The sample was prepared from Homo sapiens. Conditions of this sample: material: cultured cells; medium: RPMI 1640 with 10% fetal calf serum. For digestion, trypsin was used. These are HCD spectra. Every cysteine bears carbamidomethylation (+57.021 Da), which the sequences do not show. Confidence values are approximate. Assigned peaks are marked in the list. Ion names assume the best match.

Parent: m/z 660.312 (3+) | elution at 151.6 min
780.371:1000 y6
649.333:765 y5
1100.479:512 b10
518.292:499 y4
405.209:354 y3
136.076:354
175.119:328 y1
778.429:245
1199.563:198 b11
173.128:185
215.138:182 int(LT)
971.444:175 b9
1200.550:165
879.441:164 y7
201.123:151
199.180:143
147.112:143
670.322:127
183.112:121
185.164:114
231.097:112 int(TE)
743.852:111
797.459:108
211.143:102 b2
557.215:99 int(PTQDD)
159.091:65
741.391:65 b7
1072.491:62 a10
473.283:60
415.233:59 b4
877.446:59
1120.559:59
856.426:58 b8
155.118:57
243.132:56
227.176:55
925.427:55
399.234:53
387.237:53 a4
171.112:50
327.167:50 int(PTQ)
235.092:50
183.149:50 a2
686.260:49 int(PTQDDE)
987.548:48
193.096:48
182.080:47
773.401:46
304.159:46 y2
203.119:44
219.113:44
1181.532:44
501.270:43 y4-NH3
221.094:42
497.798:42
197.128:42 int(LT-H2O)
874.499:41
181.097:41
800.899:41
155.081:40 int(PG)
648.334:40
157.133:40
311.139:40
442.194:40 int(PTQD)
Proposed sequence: LPGFPTQDDEVMMLTER, 99%
Chemical formula: C85H135N21O29S2 | Explained intensity: 61% | Backbone bonds with an ion: 12 of 16 | Neutral mass: 1977.914 Da | Residues whose order the peaks leave open: L1-P2, G3-F4, P5-Q7